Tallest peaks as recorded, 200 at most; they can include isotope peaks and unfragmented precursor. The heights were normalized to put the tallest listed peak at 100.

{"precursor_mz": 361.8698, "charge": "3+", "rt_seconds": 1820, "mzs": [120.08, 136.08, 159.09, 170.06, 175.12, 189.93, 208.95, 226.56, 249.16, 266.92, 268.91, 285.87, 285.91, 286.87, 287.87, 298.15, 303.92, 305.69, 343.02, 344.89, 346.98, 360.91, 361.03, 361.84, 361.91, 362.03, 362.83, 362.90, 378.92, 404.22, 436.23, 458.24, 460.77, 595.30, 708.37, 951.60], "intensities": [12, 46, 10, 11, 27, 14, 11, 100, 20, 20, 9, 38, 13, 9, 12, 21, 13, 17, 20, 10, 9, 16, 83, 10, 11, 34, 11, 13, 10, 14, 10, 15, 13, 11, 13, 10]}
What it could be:
1) VLYLHAPDR, probability 99%
Mods: none | Calculated mass: 1082.5873 Da | Bonds covered: 5 of 8 | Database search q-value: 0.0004 | Precursor neutral mass: 1082.588 Da | Residues whose order the peaks leave open: V1-L2, A6-D8
What each peak is:
y1 +R 175.12
y4 +APD 458.24
y5 +H 595.30
y5++ 298.15
y6 +L 708.37
y7++ +Y 436.23
imm Y 136.08

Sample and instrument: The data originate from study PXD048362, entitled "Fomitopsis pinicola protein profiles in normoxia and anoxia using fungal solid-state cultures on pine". In terms of species, the sample is from Fomitopsis pinicola. Protein digestion was performed with trypsin. The experiment used Orbitrap Exploris 480 as its mass spectrometer.